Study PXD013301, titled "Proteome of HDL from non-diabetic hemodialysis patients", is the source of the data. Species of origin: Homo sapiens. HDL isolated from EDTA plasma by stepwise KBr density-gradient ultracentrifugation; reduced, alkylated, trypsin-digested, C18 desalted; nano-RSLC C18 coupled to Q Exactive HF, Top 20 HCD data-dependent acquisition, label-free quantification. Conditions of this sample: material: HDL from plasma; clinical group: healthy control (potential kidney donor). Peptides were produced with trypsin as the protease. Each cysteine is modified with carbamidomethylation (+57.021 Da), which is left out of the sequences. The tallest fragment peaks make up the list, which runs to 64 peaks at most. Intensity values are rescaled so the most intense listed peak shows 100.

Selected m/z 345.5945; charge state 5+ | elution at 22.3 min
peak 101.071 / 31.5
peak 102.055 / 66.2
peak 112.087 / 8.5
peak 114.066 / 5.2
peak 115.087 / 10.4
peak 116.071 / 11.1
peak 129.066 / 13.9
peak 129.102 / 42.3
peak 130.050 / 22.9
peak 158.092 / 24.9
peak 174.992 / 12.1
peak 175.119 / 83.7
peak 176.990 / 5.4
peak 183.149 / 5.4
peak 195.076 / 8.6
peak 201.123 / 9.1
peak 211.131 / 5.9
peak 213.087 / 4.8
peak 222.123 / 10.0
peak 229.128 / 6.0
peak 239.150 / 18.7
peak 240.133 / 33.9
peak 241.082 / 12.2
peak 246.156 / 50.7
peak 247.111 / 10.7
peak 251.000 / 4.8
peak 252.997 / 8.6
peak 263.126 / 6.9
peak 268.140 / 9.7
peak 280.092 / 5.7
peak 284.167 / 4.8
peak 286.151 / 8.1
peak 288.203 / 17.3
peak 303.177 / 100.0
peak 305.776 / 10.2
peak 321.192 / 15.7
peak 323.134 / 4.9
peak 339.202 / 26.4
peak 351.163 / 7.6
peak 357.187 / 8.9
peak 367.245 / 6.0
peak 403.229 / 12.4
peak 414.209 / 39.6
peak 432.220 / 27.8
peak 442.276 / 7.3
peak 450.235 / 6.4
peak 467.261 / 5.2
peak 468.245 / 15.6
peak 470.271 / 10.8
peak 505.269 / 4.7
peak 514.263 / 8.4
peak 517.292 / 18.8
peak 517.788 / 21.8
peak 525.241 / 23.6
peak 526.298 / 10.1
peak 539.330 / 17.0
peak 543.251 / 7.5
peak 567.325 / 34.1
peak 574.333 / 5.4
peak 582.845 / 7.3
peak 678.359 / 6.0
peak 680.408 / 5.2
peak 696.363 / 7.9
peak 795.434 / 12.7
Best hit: QKVEPLRAELQEGAR
Conf.: 90%
Modifications: none
Elemental formula: C73H126N24O24
Error: -0.9 ppm
Matched intensity: 63%
Backbone bonds with an ion: 6 of 14
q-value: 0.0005
Protein match: Apolipoprotein A-I (APOA1, P02647)
Location: 141-155
Species: Homo sapiens
Observed mass: 1722.936 Da
Order not fixed by the main ion series: Q1-E9
What each peak is: a1 (101.071), immonium E (102.055), immonium R-NH3 (112.087), int(GA) (129.066), y1-NH3 (158.092), y1 (175.119), y2-NH3 (229.128), b2-H2O (239.150), b2-NH3 (240.133), y2 (246.156), y3-NH3 (286.151), y3 (303.177), b3-NH3 (339.202), int(RAE) (357.187), int(PLR) (367.245), y4-H2O (414.209), y4 (432.220), b4-H2O (467.261), b4-NH3 (468.245), int(LRAE) (470.271), b9-NH3++ (517.788), b9++ (526.298), y5-NH3 (543.251), int(PLRAE) (567.325), b10-NH3++ (574.333), b10++ (582.845), int(PLRAEL) (680.408)